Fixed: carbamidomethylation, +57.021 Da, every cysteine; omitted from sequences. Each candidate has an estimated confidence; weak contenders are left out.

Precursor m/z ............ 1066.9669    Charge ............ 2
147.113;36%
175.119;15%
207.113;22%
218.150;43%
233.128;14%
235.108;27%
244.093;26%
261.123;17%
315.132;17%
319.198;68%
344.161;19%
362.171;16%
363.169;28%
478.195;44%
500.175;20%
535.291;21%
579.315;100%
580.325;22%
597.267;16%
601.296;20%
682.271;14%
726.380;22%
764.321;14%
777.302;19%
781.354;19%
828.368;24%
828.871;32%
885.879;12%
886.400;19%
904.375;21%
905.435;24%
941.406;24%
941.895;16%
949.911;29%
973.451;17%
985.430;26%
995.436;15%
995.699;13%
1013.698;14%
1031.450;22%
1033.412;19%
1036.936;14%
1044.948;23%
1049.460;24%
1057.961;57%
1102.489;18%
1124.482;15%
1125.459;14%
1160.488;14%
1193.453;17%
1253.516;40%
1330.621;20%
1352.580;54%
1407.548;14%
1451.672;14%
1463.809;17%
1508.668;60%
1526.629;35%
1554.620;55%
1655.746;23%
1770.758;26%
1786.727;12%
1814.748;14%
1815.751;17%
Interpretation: YAQDFGVVEESCFPYTAK + a sodium ion in place of a proton (+21.982 Da) (site open)
ID confidence: 90%
Other possibilities: none found
From protein: Dipeptidyl peptidase 1 (Ctsc, P97821)
Fragment ions:
147.113 y1
207.113 a2
218.150 y2
233.128 internal PY-CO
235.108 b2
244.093 internal QD
261.123 internal PY
315.132 internal AQD
319.198 y3
344.161 internal PYT-H2O
362.171 internal PYT
363.169 b3
478.195 b4
579.315 y5
682.271 b6
726.380 y6
764.321 b7-NH3
781.354 b7
828.368 y14^2
828.871 y14^2 iso1
885.879 y15^2
886.400 y7
941.406 y16-NH3^2
949.911 y16^2
973.451 y8
985.430 y17^2
1031.450 b9
1057.961 p-H2O^2
1102.489 y9
1160.488 b10
1253.516 y10
1352.580 y11
1407.548 b12
1451.672 y12
1508.668 y13
1526.629 a13
1554.620 b13
1655.746 y14
1770.758 y15
1814.748 b15
1815.751 b15 iso1

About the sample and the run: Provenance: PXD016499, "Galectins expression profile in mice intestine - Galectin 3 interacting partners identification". Material from Mus musculus was analysed. Recorded for this sample: strain: C57BL/6; material: jejunum enterocytes. Protease: trypsin. Acquired with HCD fragmentation.